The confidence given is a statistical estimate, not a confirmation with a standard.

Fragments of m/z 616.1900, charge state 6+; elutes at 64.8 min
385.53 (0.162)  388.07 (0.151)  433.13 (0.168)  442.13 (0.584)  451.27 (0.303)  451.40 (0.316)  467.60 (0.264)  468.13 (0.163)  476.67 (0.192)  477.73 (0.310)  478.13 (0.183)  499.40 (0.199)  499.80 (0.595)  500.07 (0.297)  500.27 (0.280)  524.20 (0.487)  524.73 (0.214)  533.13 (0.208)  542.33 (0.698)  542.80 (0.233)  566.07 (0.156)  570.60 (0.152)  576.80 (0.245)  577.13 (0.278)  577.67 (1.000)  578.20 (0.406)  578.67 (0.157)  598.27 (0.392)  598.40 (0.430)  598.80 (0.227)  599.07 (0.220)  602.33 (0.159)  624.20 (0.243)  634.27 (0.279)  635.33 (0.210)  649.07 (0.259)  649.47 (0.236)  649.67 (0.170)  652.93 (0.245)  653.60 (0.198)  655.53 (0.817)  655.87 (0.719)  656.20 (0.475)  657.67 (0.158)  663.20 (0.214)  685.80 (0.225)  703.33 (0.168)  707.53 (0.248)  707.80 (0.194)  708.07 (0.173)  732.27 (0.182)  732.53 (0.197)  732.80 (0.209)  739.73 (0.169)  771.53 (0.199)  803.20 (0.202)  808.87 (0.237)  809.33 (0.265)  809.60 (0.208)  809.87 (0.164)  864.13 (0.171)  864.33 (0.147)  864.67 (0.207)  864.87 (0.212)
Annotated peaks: no ion series assigned
Sequences that fit: unknown

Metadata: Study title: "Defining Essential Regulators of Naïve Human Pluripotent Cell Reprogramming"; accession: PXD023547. The sample material stems from Homo sapiens. Conditions of this sample: material: pluripotent stem cell chromatin; extract: anti-PCGF3+5 chromatin immunoprecipitation (RIME). The peptides come from proteins digested with trypsin. Fragmentation by CID; spectra measured on Orbitrap Fusion Lumos. Expect fragment mass errors of up to 0.5 m/z.